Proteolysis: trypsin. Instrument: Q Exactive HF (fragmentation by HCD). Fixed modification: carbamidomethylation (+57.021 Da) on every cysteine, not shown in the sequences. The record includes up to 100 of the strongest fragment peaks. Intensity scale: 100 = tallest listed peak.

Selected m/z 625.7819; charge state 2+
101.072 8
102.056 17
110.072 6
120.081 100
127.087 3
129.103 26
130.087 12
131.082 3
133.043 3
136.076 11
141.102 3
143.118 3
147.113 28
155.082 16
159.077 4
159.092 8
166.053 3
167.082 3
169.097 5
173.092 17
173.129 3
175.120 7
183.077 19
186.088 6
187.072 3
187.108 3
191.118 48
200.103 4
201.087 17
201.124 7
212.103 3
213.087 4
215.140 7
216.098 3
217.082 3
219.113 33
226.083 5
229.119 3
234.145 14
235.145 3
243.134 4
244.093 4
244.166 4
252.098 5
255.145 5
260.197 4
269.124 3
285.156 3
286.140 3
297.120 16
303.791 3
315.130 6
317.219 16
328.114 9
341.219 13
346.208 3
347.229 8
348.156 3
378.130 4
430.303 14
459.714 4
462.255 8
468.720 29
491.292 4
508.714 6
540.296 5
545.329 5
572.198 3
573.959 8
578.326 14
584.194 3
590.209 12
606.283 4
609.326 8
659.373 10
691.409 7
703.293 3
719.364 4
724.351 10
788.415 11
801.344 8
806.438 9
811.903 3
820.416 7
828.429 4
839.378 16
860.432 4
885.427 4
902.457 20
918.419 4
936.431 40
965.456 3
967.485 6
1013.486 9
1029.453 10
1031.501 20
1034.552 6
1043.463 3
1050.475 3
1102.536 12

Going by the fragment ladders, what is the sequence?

The precursor, m/z 625.7819 with charge state 2+, has neutral mass 1249.549 Da.

From the C-terminus, the y series, with water plus one proton (19.018) as its origin:
y1 147.113: +128.095 = K
y2 234.145: +87.032 = S
y3 347.229: +113.084 = L/I
y4 462.255: +115.026 = D
y5 609.326: +147.071 = F
y6 724.351: +115.025 = D
y7 839.378: +115.027 = D
y8 936.431: +97.053 = P
y9 1050.475: +114.044 = N
From the end of the y ladder to the whole peptide (MH+): 200.08 = a gap that may be A + E (this step gives no order)

b ladder from the N-terminus, baseline proton = 1.007:
b2 201.087: +200.080 = a gap that may be A + E (this step gives no order)
b3 315.130: +114.043 = N

Putting the steps together: <200.080>NPDDFDLSK. This is not a full sequence. Any L could be I.

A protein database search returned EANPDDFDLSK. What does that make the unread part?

EA weighs 200.080, for the gap of 200.080.
Its calculated mass is 1249.546 Da, and the precursor gives 1249.549.

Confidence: very strong
Annotation: 102.056 a_1; 120.081 imm F; 129.103 y_1-H2O; 130.087 y_1-NH3; 147.113 y_1; 173.092 a_2; 183.077 b_2-H2O; 201.087 b_2; 234.145 y_2; 297.120 b_3-H2O; 315.130 b_3; 328.114 int(PDD); 347.229 y_3; 378.130 int(DDF); 459.714 y_8-H2O++; 462.255 y_4; 468.720 y_8++; 590.209 int(PDDFD); 609.326 y_5; 703.293 int(PDDFDL); 724.351 y_6; 839.378 y_7; 918.419 y_8-H2O; 936.431 y_8; 1050.475 y_9